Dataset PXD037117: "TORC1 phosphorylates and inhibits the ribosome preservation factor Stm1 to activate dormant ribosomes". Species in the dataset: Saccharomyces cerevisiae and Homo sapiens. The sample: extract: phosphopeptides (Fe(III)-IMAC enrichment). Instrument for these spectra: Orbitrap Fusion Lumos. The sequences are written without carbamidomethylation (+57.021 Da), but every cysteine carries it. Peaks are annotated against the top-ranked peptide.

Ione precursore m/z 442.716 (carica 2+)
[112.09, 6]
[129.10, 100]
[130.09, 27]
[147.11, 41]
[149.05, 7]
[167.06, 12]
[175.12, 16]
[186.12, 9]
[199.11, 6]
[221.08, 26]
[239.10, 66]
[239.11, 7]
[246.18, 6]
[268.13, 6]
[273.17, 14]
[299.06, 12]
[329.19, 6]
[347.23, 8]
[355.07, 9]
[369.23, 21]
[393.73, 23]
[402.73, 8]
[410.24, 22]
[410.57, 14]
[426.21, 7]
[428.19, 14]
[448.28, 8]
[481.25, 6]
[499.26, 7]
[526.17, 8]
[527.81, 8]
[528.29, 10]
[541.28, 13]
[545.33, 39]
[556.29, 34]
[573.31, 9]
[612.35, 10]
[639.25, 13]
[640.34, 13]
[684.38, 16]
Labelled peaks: no assignments
Plausible peptides: no peptide assigned
Neutral mass: 883.417 Da